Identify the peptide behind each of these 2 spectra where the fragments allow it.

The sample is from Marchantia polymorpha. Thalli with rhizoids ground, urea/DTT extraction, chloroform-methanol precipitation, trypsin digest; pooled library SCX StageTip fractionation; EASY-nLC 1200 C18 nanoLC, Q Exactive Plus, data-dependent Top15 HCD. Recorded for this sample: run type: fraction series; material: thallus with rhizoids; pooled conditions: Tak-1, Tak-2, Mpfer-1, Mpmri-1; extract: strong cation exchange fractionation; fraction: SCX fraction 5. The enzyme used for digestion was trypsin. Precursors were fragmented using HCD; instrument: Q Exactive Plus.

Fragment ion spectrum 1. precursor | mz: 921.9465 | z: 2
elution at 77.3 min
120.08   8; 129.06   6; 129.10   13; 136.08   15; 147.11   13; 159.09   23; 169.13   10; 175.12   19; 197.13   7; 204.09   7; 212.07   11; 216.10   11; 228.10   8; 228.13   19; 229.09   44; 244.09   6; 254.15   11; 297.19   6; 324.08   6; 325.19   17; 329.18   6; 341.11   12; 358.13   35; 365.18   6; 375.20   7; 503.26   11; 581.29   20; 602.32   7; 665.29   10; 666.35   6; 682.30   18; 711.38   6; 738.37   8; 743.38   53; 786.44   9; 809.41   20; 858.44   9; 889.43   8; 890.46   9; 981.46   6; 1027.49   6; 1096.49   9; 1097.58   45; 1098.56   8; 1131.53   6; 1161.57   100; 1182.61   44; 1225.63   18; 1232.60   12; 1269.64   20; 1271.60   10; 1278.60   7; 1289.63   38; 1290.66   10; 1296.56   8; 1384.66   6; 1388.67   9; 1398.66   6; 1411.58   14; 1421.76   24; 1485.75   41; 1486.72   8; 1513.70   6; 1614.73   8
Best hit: NNEPVGAPMM(+15.99)ALVQAER - 50%; or NNEPVGAPM(+15.99)MALVQAER - 50%
Protein match: LysM domain-containing protein (AXG93_4448s1050, A0A176VD03) | Precursor neutral mass: 1841.878 Da
Fragment annotation (top candidate):
129.06	int(GA)
169.13	int(PV-CO)
175.12	y1
197.13	int(PV)
212.07	b2-NH3
216.10	int(NE-CO)
228.13	int(VQ)
229.09	b2
244.09	int(NE)
254.15	int(PVG)
325.19	int(PVGA)
341.11	b3-NH3
358.13	b3
375.20	y3
503.26	y4
581.29	y10++
602.32	y5
665.29	b7-NH3
682.30	b7
711.38	y14-CH4SO++
743.38	y14++
786.44	y7
1097.58	y10-CH4SO
1161.57	y10
1225.63	y12-CH4SO
1232.60	y11
1289.63	y12
1421.76	y14-CH4SO
1485.75	y14

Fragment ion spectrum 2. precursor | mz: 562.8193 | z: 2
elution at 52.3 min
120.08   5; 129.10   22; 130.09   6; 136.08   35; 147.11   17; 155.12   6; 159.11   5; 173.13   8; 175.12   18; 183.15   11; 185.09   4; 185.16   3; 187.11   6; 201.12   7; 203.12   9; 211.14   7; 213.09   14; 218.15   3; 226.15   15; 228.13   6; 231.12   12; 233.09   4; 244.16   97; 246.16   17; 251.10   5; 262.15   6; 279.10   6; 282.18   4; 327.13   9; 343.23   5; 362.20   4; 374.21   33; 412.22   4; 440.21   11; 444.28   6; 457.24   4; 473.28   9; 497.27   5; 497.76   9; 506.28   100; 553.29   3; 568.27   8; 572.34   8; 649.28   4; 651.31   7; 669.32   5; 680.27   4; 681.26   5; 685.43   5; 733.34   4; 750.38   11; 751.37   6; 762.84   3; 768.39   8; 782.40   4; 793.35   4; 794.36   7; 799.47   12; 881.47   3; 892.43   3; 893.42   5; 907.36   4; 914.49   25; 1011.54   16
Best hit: IPDNLQTVPK - 50%; or LPDNLQTVPK - 50%
Precursor neutral mass: 1123.624 Da
Fragment annotation (top candidate):
129.10	y1-H2O
130.09	y1-NH3
147.11	y1
173.13	int(TV-CO)
183.15	a2
185.09	int(PD-CO)
201.12	int(TV)
211.14	b2
213.09	int(PD)
226.15	y2-H2O
228.13	int(NL)
244.16	y2
327.13	int(PDN)
343.23	y3
412.22	a4
440.21	b4
444.28	y4
457.24	int(NLQT)
497.27	y9-H2O++
497.76	y9-NH3++
506.28	y9++
553.29	b5
568.27	int(PDNLQ)
572.34	y5
669.32	int(PDNLQT)
685.43	y6
782.40	b7
799.47	y7
881.47	b8
914.49	y8
1011.54	y9